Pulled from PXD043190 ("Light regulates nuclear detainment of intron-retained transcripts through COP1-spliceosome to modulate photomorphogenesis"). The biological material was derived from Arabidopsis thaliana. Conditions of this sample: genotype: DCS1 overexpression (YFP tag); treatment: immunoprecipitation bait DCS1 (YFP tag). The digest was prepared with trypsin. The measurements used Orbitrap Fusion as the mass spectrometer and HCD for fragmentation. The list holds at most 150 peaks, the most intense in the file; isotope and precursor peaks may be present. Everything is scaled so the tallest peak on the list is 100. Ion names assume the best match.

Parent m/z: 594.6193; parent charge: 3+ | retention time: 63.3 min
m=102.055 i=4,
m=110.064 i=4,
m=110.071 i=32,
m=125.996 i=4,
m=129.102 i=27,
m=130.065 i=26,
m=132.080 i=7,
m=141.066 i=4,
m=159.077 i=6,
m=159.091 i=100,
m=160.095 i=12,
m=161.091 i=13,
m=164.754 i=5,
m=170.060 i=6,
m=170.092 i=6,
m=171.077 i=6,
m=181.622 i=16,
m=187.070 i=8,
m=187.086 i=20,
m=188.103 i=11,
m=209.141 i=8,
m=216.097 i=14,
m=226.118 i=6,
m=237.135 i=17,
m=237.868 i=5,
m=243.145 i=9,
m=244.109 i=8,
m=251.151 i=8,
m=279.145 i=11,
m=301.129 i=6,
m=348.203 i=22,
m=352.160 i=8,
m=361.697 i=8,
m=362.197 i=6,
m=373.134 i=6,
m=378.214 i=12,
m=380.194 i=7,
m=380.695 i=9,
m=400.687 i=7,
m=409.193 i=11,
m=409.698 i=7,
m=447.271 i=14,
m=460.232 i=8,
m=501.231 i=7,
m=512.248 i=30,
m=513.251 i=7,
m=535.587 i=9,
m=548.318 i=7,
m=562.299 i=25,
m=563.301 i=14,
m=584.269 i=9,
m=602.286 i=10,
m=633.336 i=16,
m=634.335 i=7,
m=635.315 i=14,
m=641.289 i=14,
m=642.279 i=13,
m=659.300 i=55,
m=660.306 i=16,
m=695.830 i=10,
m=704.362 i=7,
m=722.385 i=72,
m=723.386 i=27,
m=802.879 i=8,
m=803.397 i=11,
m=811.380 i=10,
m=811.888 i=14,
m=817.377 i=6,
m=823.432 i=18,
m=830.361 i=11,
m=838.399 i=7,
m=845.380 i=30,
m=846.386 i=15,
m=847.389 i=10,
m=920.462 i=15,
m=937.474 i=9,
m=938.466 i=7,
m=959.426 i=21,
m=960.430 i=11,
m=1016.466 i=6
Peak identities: immonium E (102.055); immonium H (110.071); TG-H2O internal (141.066); TG internal (159.077); immonium W (159.091); immonium W iso1 (160.095); y2 (161.091); DA internal (187.070); NT-CO internal (188.103); HV-CO internal (209.141); NT internal (216.097); b2-NH3 (226.118); HV internal (237.135); b2 (243.145); GW internal (244.109); IH internal (251.151); WN internal (301.129); PIH internal (348.203); HVD internal (352.160); y7(2+) (361.697); y7(2+) iso1 (362.197); NEE internal (373.134); PIHV internal (447.271); y9-H2O(2+) (460.232); b4 (501.231); y5 (512.248); y5 iso1 (513.251); PIHVD internal (562.299); PIHVD internal iso1 (563.301); b5-H2O (584.269); b5 (602.286); PIHVDA internal (633.336); PIHVDA internal iso1 (634.335); b6-H2O (641.289); b6-NH3 (642.279); b6 (659.300); b6 iso1 (660.306); b12-NH3(2+) (695.830); y7 (722.385); y7 iso1 (723.386); b14-NH3(2+) (802.879); b14(2+) (811.380); b14(2+) iso1 (811.888); y8 (823.432); b15-NH3(2+) (838.399); b7 (845.380); b7 iso1 (846.386); b7 iso2 (847.389); y9 (937.474); b8 (959.426); b8 iso1 (960.430)
Sequences that fit:
1. KNEETGWNTPIHVDAA (prob. 99%)
PTMs: none; Molecular formula: C77H116N22O27; Theoretical neutral mass: 1780.8380 Da; Precursor error: -1.1 ppm; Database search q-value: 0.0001; Cleavage: one end was not made by the enzyme; Order not shown by the fragments: K1-N2, P10-I11, H12-D14